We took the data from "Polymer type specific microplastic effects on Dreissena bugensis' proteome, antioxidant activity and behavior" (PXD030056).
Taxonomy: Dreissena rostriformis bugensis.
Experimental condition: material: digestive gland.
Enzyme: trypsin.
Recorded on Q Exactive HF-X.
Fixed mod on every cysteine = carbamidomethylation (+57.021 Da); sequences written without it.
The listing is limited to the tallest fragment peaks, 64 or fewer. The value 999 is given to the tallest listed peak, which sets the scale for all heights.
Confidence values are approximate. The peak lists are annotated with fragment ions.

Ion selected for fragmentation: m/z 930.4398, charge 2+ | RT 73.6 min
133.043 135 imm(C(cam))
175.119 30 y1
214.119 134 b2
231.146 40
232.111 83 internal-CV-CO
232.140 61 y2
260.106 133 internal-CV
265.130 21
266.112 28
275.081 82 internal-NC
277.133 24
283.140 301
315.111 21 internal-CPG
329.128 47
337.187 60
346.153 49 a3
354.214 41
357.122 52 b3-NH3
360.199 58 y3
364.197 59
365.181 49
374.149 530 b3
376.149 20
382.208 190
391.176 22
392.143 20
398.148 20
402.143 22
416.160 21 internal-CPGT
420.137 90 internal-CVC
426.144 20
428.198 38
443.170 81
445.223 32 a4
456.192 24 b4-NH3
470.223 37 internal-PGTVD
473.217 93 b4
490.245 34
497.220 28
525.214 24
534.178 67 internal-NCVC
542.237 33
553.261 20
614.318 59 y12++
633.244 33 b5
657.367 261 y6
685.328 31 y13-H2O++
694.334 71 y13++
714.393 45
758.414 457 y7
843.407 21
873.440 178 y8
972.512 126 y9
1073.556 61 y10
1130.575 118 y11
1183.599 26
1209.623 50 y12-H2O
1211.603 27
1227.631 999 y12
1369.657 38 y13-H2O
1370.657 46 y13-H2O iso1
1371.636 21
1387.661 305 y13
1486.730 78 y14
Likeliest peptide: VNCVCPGTVDTPSLQGR, very high
Mods: only the fixed ones; Elemental formula: C75H126N24O27S2; Monoisotopic mass: 1858.8666 Da; Error: -0.8 ppm; Share of listed intensity explained: 77%; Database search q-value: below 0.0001; Protein match: Dehydrogenase/reductase SDR family member 6 (DPMN_040929, A0A9D4CWX6); Position in protein: 171-187; Neutral mass: 1858.865 Da